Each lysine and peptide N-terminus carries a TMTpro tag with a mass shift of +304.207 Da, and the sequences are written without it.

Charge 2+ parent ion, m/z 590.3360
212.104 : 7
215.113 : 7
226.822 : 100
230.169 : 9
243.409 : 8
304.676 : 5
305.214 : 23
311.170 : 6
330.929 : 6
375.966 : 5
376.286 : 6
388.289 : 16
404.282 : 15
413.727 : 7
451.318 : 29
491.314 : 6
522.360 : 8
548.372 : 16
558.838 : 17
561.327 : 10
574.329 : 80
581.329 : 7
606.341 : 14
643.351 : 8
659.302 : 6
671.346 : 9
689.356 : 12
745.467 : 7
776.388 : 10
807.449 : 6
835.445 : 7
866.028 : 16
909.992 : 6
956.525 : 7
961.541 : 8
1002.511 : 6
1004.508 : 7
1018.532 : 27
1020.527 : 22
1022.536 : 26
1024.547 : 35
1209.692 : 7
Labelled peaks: 574.329 (y6), 689.356 (y7 +N[Deamidated]), 776.388 (y8 +S), 404.282 (b1 +V), 491.314 (b2 +S), 606.341 (b3 +N[Deamidated]), 835.445 (b6 +ASA), 215.113 (y2-NH3), 671.346 (y7-H2O), 376.286 (a1), 807.449 (a6), 581.329 (parent-H2O^2+), 305.214 (tag ion)
Top candidate: VSN[Deamidated]ASALGR (0.99)
PTMs: deamidation on N3
Formula: C43[13C]7H87N13[15N]2O17
Monoisotopic mass: 1178.6580 Da
Share of listed intensity explained: 32%
Bond coverage: 4 of 8
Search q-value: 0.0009
Observed mass: 1178.657 Da
Residues the ladder does not order: A4-A6, L7-R9

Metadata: Digestion protease: trypsin. The instrument used was Orbitrap Fusion Lumos.